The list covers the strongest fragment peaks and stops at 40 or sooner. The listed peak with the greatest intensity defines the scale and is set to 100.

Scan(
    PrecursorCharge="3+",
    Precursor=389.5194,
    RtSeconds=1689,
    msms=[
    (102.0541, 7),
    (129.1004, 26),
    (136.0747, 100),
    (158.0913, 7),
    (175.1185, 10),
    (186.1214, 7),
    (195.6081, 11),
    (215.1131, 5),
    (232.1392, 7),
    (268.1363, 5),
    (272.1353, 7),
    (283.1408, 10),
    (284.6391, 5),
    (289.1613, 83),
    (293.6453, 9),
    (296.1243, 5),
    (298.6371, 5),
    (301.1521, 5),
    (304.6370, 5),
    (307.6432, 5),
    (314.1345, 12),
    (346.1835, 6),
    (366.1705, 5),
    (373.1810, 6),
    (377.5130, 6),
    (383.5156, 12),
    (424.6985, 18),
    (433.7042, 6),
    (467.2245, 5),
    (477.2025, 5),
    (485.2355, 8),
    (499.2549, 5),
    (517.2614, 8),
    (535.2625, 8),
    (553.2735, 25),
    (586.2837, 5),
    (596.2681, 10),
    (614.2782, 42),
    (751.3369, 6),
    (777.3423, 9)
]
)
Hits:
#1 N(+0.98)GKPSEYTGGR: 99%
Chemical formula: C48H75N15O19
Calculated monoisotopic mass: 1165.5364 Da
Backbone bonds with an ion: 7 of 10
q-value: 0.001
Species: Heligmosomoides polygyrus
Order taken from the database: N1-K3, P4-S5
Fragment ions:
| m/z | ion |
|---|---|
| 136.0747 | imm. Y |
| 289.1613 | y(3) |
| 614.2782 | b(6) |
| 553.2735 | y(5) |
| 424.6985 | y(8)-H2O^2 |
| 383.5156 | prec-H2O^3 |
| 314.1345 | internal-PSE |
| 195.6081 | y(4)^2 |
| 175.1185 | y(1) |
| 283.1408 | b(3)-H2O |
| 596.2681 | b(6)-H2O |
| 777.3423 | b(7) |
| 485.2355 | b(5) |
| 517.2614 | y(10)-H2O^2 |
| 535.2625 | y(5)-H2O |
| 102.0541 | imm. E |
| 232.1392 | y(2) |
| 158.0913 | y(1)-NH3 |
| 272.1353 | y(3)-NH3 |
| 373.1810 | y(4)-NH3 |
| 433.7042 | y(8)^2 |
| 751.3369 | y(7)-H2O |
| 298.6371 | b(6)-H2O^2 |
| 301.1521 | b(3) |
| 307.6432 | b(6)^2 |
| 467.2245 | b(5)-H2O |
| 296.1243 | internal-PSE-H2O |
| 268.1363 | y(5)-H2O^2 |
| 215.1131 | y(2)-NH3 |
| 586.2837 | a(6) |

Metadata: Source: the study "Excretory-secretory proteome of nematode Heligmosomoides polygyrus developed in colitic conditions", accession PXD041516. The sample is from Heligmosomoides polygyrus bakeri. Sample conditions: material: excretory-secretory products; time: L4 stage (6 days post infection). Proteolytic enzyme: trypsin. MS used: LTQ Orbitrap Elite.